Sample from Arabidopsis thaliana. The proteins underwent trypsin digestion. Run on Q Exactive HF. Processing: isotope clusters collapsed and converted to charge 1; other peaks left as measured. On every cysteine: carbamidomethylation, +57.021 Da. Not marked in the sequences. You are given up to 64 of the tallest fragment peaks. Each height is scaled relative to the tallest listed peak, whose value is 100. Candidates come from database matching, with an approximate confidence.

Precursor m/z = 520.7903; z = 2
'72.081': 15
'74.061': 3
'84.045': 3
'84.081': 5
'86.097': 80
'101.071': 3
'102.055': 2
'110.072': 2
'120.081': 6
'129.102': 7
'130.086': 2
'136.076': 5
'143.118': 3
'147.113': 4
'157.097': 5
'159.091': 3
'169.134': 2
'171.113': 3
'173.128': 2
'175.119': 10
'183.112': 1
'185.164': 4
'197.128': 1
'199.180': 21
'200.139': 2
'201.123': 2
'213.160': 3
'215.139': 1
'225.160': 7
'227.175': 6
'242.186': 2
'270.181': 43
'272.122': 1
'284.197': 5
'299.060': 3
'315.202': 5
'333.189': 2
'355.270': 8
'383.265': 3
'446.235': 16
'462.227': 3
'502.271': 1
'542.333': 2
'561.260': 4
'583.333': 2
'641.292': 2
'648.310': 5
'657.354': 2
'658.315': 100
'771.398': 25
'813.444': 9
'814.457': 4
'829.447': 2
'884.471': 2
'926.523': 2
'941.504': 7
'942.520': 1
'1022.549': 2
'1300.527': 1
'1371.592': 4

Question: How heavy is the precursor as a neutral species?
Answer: Take the m/z, subtract 1.00728, multiply what remains by 2, and you get 1039.566 Da.

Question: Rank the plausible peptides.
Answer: VGILPDGVDR (almost certain)

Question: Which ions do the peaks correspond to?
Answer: 658.315 = y6, 86.097 = imm L/I, 270.181 = b3, 771.398 = y7, 199.180 = internal-IL-CO, 446.235 = y4, 72.081 = imm V, 175.119 = y1, 355.270 = a4, 941.504 = y9, 129.102 = a2, 227.175 = internal-IL, 157.097 = b2, 284.197 = internal-GIL, 561.260 = y5, 171.113 = internal-GI, 143.118 = internal-GI-CO, 383.265 = b4, 242.186 = a3, 641.292 = y6-NH3, 272.122 = internal-DGV

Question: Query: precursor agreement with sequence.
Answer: The theoretical value, m/z 520.7904, yields a relative error of -0.2 ppm.

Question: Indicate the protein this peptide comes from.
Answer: Methylcrotonoyl-CoA carboxylase beta chain, mitochondrial (MCCB, Q9LDD8), residues 47 to 56; the same sequence is also encoded elsewhere (other genes: 1).

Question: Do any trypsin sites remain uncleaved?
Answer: Missed cleavages: none.

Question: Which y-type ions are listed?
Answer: y1, y4, y5, y6, y7 and y9.